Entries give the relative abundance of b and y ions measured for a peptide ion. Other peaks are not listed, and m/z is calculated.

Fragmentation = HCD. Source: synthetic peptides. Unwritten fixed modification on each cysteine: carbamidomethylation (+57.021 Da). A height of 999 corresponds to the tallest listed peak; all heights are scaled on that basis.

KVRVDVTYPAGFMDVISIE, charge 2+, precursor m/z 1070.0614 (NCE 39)
148.060|299 y1
261.145|75 y2
565.322|87 b10(2+)
593.833|134 b11(2+)
598.367|573 b5
667.367|213 b12(2+)
697.436|197 b6
790.401|169 b14(2+)
798.483|216 b7
839.935|83 b15(2+)
961.547|999 b8
1129.636|207 b10
1186.658|300 b11
1579.794|88 b14

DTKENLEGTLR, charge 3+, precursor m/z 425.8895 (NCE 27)
175.119|261 y1
217.082|43 b2
288.203|96 y2
389.251|75 y3
446.272|999 y4
474.219|34 b4
530.293|196 y9(2+)
575.315|449 y5
580.817|78 y10(2+)
588.262|411 b5
701.346|209 b6

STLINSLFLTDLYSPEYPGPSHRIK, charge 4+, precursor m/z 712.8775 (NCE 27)
147.113|25 y1
189.087|125 b2
260.197|11 y2
302.171|143 b3
415.255|99 b4
427.563|92 y11(3+)
446.262|115 y8(2+)
456.574|52 y12(3+)
527.793|106 y9(2+)
529.298|49 b5
553.357|14 y4
592.315|21 y10(2+)
616.330|81 b6
620.648|21 y16(3+)
640.841|775 y11(2+)
658.342|38 y17(3+)
684.357|802 y12(2+)
729.414|76 b7
737.442|23 y6
765.889|999 y13(2+)
822.431|328 y14(2+)
863.771|42 b23(3+)
876.483|164 b8
879.944|425 y15(2+)
891.516|281 y8
930.468|481 y16(2+)
987.010|189 y17(2+)
989.567|53 b9
1054.579|39 y9
1060.544|147 y18(2+)
1117.086|26 y19(2+)
1160.602|24 y20(2+)
1205.641|84 b11
1217.624|42 y21(2+)
1280.675|41 y11
1318.725|20 b12
1367.707|21 y12

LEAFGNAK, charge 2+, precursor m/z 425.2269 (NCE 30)
147.113|210 y1
218.150|78 y2
243.134|441 b2
268.645|21 y5(2+)
314.171|43 b3
332.193|69 y3
389.214|248 y4
536.283|233 y5
607.320|999 y6
736.362|388 y7

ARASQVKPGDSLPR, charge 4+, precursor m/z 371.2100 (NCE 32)
136.589|49 y2(2+)
175.119|401 y1
193.132|3 y3(2+)
228.146|38 b2
257.640|5 b5(2+)
272.172|999 y2
299.183|24 b3
307.174|6 b6(2+)
371.198|32 y7(2+)
385.256|35 y3
386.215|45 b4
419.748|13 b8(2+)
435.246|16 y8(2+)
448.259|59 b9(2+)
472.288|91 y4
505.773|60 b10(2+)
514.273|113 b5
549.289|48 b11(2+)
587.315|27 y5
613.342|200 b6
644.336|106 y6
741.437|146 b7
869.484|3 y8
895.511|9 b9
1010.538|3 b10

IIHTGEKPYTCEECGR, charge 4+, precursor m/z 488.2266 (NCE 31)
175.119|144 y1
196.589|49 y3(2+)
227.175|38 b2
232.140|374 y2
326.177|26 b6(2+)
364.234|238 b3
392.171|999 y3
434.217|24 b11(3+)
465.282|54 b4
520.245|24 b13(3+)
521.214|529 y4
570.806|114 b10(2+)
575.244|63 y14(3+)
612.938|29 y15(3+)
650.256|210 y5
650.821|140 b11(2+)
651.346|148 b6
715.343|106 b12(2+)
779.441|34 b7
793.832|73 y13(2+)
810.287|24 y6

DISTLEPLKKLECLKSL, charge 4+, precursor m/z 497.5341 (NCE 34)
132.102|506 y1
219.134|218 y2
229.118|373 b2
347.229|137 y3
431.739|30 y7(2+)
443.604|195 y11(3+)
460.313|36 y4
495.786|34 y8(2+)
524.313|72 y13(3+)
557.995|85 y14(3+)
559.834|101 y9(2+)
587.006|287 y15(3+)
590.334|42 b15(3+)
616.376|55 y10(2+)
620.344|119 y5
664.902|999 y11(2+)
729.423|245 y12(2+)
749.386|81 y6
785.965|262 y13(2+)
836.489|49 y14(2+)
862.470|88 y7
990.565|82 y8
1118.660|42 y9

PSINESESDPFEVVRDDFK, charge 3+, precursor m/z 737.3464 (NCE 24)
147.113|123 y1
185.092|348 b2
294.181|999 y2
298.176|146 b3
409.208|70 y3
412.219|125 b4
439.740|24 y7(2+)
504.261|23 y8(2+)
524.235|64 y4
541.262|195 b5
626.322|970 y10(2+)
628.294|30 b6
680.336|38 y5
727.352|208 y12(2+)
757.336|46 b7
779.405|48 y6
791.873|156 y13(2+)
835.389|567 y14(2+)
878.473|43 y7
899.910|265 y15(2+)
901.416|92 b16(2+)
956.932|577 y16(2+)
958.929|730 b17(2+)
1007.516|49 y8
1013.474|363 y17(2+)
1056.990|240 y18(2+)
1251.637|76 y10
1332.559|26 b12

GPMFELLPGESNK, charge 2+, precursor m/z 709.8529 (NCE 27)
147.113|13 y1
155.081|150 b2
261.156|18 y2
286.122|128 b3
348.188|61 y3
433.190|65 b4
477.230|15 y4
534.252|63 y5
562.233|90 b5
567.295|4 y10(2+)
631.305|999 y6
675.317|154 b6
681.342|37 y12(2+)
744.389|310 y7
788.401|153 b7
857.473|261 y8
885.454|7 b8
942.475|2 b9
986.515|270 y9
1071.518|10 b10
1133.584|235 y10
1158.550|2 b11
1264.624|81 y11
1272.593|4 b12

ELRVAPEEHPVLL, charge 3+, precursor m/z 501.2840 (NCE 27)
132.102|433 y1
245.186|86 y2
285.174|23 b5(2+)
399.235|10 b3
467.256|30 y8(2+)
498.303|13 b4
531.272|306 b9(2+)
569.341|73 b5
579.799|137 b10(2+)
629.333|974 b11(2+)
685.875|999 b12(2+)
795.436|33 b7
924.479|82 b8
933.504|26 y8
1061.537|83 b9

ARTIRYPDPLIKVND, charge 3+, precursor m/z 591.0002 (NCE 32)
134.045|11 y1
228.146|8 b2
248.088|84 y2
299.693|20 b5(2+)
329.193|3 b3
347.156|18 y3
381.224|10 b6(2+)
399.740|9 y7(2+)
429.751|3 b7(2+)
442.277|3 b4
475.251|41 y4
487.264|999 b8(2+)
535.791|13 b9(2+)
588.335|15 y5
592.333|108 b10(2+)
598.378|3 b5
648.875|217 b11(2+)
701.419|3 y6
712.922|239 b12(2+)
761.442|19 b6
762.456|72 b13(2+)
772.428|6 y13(2+)
798.472|107 y7
973.521|20 b8

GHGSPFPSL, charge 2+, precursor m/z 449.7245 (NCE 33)
110.071|60 immonium H
132.102|195 y1
195.088|289 b2
218.601|78 b5(2+)
219.134|172 y2
252.109|98 b3
292.135|26 b6(2+)
316.187|539 y3
339.141|373 b4
340.661|20 b7(2+)
436.194|190 b5
583.262|999 b6
767.347|34 b8

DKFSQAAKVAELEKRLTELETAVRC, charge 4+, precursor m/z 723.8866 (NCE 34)
179.048|639 y1
244.129|739 b2
253.131|21 y4(2+)
303.655|48 y5(2+)
335.150|72 y2
339.166|16 b6(2+)
391.198|465 b3
434.218|252 y3
438.732|17 b8(2+)
478.230|73 b4
505.255|284 y4
523.785|59 b10(2+)
567.981|16 b15(3+)
573.314|31 y14(3+)
588.306|56 b11(2+)
606.303|556 y5
616.328|33 y15(3+)
639.358|24 b17(3+)
640.007|66 y16(3+)
644.848|26 b12(2+)
673.030|127 y17(3+)
674.356|102 y11(2+)
677.325|125 b6
682.372|72 b18(3+)
735.345|241 y6
738.404|601 y12(2+)
739.407|340 y19(3+)
748.362|236 b7
763.081|181 b20(3+)
763.086|181 y20(3+)
802.925|330 y13(2+)
805.772|93 y21(3+)
820.443|32 b22(3+)
834.783|649 y22(3+)
848.429|163 y7
851.468|29 b15(2+)
859.467|453 y14(2+)
876.457|103 b8
883.806|840 y23(3+)
923.988|392 y15(2+)
958.534|43 b17(2+)
959.507|999 y16(2+)
977.472|47 y8
1009.041|622 y17(2+)
1023.055|62 b18(2+)
1073.089|238 y18(2+)
1078.520|47 y9
1108.607|148 y19(2+)
1144.118|144 b20(2+)
1144.126|144 y20(2+)
1191.604|27 y10

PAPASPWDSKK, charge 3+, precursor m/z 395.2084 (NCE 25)
147.113|84 y1
169.097|470 b2
181.624|28 y3(2+)
239.137|11 y4(2+)
266.150|28 b3
275.208|28 y2
337.187|114 b4
362.240|136 y3
380.703|380 y6(2+)
424.219|353 b5
459.738|21 y8(2+)
477.267|443 y4
508.264|999 y9(2+)
521.272|141 b6
543.783|153 y10(2+)
663.346|220 y5
760.399|161 y6
847.431|131 y7
918.468|70 y8